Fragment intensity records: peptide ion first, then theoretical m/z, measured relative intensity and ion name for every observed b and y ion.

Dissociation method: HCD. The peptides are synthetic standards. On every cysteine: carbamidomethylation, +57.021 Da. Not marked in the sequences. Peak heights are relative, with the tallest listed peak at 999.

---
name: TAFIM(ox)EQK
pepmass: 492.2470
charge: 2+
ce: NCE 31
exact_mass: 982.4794
peaks:
  811.402: 999  # y6+
  173.092: 687  # b2+
  551.249: 480  # y4+
  664.333: 472  # y5+
  406.205: 322  # y6++
  882.439: 154  # y7+
  320.160: 151  # b3+
  147.113: 128  # y1+
  275.171: 91  # y2+
  404.214: 80  # y3+
  332.670: 39  # y5++
  837.381: 17  # b7+
  433.245: 15  # b4+
  580.280: 15  # b5+

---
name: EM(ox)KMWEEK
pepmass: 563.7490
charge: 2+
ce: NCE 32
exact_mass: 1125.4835
peaks:
  722.318: 999  # y5+
  850.413: 935  # y6+
  591.277: 873  # y4+
  276.155: 831  # y2+
  147.113: 808  # y1+
  499.228: 496  # y7++
  405.198: 293  # y3+
  425.710: 211  # y6++
  277.085: 175  # b2+
  980.385: 65  # b7+
  536.221: 58  # b4+

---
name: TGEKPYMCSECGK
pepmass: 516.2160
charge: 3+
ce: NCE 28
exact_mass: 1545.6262
peaks:
  723.297: 999  # y12++
  740.270: 922  # y6+
  580.240: 908  # y5+
  676.330: 643  # b6+
  147.113: 488  # y1+
  159.076: 418  # b2+
  370.639: 356  # y6++
  807.371: 353  # b7+
  694.786: 346  # y11++
  1131.427: 270  # y9+
  416.214: 261  # b4+
  493.208: 251  # y4+
  630.265: 235  # y10++
  566.217: 210  # y9++
  204.134: 208  # y2+
  364.165: 164  # y3+
  288.119: 128  # b3+

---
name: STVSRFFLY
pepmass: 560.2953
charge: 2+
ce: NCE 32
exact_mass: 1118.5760
peaks:
  182.081: 999  # y1+
  825.425: 740  # b7+
  931.504: 694  # y7+
  832.435: 594  # y6+
  938.509: 504  # b8+
  189.087: 371  # b2+
  295.165: 280  # y2+
  678.357: 234  # b6+
  531.289: 193  # b5+
  745.403: 69  # y5+
  339.682: 32  # b6++
  1032.551: 24  # y8+
  413.216: 18  # b7++
  266.148: 13  # b5++
  288.155: 12  # b3+
  375.187: 12  # b4+
  442.234: 8  # y3+
  469.758: 8  # b8++
  466.255: 5  # y7++
  589.302: 3  # y4+

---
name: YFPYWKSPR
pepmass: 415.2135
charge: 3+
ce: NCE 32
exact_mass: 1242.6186
peaks:
  673.378: 999  # y5+
  467.251: 571  # y7++
  487.299: 513  # y4+
  836.441: 479  # y6+
  359.204: 343  # y3+
  418.724: 203  # y6++
  175.119: 137  # y1+
  272.172: 121  # y2+
  540.785: 84  # y8++
  337.193: 73  # y5++
  311.139: 40  # b2+
  933.494: 29  # y7+
  408.192: 27  # b3+